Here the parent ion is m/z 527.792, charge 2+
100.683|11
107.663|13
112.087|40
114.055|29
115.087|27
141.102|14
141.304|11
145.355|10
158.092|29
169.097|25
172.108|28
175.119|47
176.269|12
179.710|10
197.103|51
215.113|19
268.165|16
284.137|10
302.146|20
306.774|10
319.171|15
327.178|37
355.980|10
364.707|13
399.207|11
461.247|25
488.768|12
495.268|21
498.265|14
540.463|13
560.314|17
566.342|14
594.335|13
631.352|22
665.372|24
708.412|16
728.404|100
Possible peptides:
1) (ac)-AGRPAVAASGR (near certain)
Chemical formula: C43H75N17O14 | Share of listed intensity explained: 67% | Bonds covered: 8 of 10 | Source protein: Cytochrome b-c1 complex subunit 7 (LOC100337966, A0A5F9DPU5) | Residues: 2-12 | Neutral mass: 1053.569 Da | Order taken from the database: G2-R3, S9-G10
Interpreted peaks: 112.087 -> imm. R-NH3; 114.055 -> b1; 141.102 -> PA-CO internal; 158.092 -> y1-NH3; 169.097 -> PA internal; 175.119 -> y1; 215.113 -> y2-NH3; 268.165 -> PAV internal; 302.146 -> y3-NH3; 319.171 -> y3; 327.178 -> b3; 364.707 -> y8++; 461.247 -> y5; 495.268 -> b5; 560.314 -> y6; 566.342 -> a6; 594.335 -> b6; 631.352 -> y7; 665.372 -> b7; 728.404 -> y8

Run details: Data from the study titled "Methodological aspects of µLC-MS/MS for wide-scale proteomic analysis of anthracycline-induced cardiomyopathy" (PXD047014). The sample was prepared from Oryctolagus cuniculus. The protease here was trypsin. Recorded with HCD fragmentation (instrument: Q Exactive).